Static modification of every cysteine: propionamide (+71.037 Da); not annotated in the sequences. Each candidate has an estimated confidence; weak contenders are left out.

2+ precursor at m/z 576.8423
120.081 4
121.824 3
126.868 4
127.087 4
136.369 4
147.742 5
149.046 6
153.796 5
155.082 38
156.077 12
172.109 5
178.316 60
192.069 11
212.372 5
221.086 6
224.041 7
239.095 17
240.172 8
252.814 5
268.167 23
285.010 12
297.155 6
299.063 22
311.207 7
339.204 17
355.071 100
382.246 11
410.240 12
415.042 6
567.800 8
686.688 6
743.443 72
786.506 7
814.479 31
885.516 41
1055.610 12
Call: PGIAAPIIGTSR
Confidence: 90%
Monoisotopic mass: 1151.6663 Da; Precursor mass error: +3.3 ppm; Backbone bonds with an ion: 4 of 11; Stretches of unproven order: P1-G2, P6-R12
Assignments: y7 (743.44) | y8 +A (814.48) | y9 +A (885.52) | b2 +PG (155.08) | b3 +I (268.17) | b4 +A (339.20) | b5 +A (410.24) | a2 (127.09) | a3 (240.17) | a4 (311.21) | a5 (382.25)

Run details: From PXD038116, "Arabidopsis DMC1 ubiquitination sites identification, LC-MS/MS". The study asks how the meiotic recombinase DMC1 of Arabidopsis is ubiquitinated and degraded. Recombinant DMC1 expressed in and purified from E. coli was ubiquitinated in vitro and analysed by LC-MS/MS to map ubiquitinated lysines. Digestion: trypsin. Spectra from Orbitrap Fusion Lumos.